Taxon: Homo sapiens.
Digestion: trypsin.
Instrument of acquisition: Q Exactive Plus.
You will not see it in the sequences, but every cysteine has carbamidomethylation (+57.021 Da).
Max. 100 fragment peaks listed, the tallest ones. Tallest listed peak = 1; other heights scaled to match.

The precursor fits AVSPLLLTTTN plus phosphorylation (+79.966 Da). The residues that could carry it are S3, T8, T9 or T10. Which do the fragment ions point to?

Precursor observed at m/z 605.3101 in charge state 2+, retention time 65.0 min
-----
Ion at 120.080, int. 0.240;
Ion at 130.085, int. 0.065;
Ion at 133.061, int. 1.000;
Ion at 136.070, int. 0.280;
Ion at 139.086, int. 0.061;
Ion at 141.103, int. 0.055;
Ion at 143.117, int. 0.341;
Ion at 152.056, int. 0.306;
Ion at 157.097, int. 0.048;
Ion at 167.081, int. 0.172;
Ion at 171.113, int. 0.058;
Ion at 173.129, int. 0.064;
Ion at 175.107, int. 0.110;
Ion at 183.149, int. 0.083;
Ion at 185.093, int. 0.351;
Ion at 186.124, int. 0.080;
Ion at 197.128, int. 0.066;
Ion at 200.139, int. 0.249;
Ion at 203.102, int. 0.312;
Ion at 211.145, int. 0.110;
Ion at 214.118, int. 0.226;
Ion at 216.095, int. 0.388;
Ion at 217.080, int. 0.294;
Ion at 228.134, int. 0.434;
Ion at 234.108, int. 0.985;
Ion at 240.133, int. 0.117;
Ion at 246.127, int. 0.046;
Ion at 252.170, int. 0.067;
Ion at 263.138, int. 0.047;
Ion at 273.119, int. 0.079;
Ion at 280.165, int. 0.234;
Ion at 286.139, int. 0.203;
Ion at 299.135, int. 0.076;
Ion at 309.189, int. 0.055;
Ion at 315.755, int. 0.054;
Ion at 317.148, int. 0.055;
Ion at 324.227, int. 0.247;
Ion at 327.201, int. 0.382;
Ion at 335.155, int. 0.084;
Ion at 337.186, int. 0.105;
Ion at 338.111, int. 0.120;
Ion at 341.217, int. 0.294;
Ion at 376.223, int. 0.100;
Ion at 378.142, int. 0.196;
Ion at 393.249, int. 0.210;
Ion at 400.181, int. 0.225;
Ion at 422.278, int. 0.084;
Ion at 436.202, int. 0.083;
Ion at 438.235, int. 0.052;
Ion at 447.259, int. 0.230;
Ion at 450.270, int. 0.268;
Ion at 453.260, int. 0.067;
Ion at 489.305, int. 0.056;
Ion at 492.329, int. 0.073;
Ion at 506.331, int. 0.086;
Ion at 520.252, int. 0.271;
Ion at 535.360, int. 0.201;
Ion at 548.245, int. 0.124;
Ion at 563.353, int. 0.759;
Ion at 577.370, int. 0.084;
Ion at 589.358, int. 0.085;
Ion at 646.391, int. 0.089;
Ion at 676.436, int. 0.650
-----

The site is S3, that is, AVS[+79.9663]PLLLTTTN. There is a fit between b3 at 338.111, y4 at 436.202 and b5 at 548.245 and S3, and none between b3 at 338.111, y4 at 436.202 and b5 at 548.245 and T8. y3 at 335.155, b3 at 338.111 and b5 at 548.245 will fit S3 but will not fit T9. ion(s): y2 at 234.108, b3 at 338.111 and b5 at 548.245 | fits: S3 | does not fit: T10.

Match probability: 0.99
Peak annotations:
133.061 y1
143.117 a2
171.113 b2
175.107 internal TT-CO
183.149 internal PL-CO
185.093 internal TT-H2O
203.102 internal TT
211.145 internal PL
216.095 y2-H2O
217.080 y2-NH3
234.108 y2
240.133 b3-H3PO4
317.148 y3-H2O
324.227 internal PLL
335.155 y3
337.186 b4-H3PO4
338.111 b3
378.142 internal S[+79.9663]PL
436.202 y4
450.270 b5-H3PO4
520.252 a5
548.245 b5
563.353 b6-H3PO4
676.436 b7-H3PO4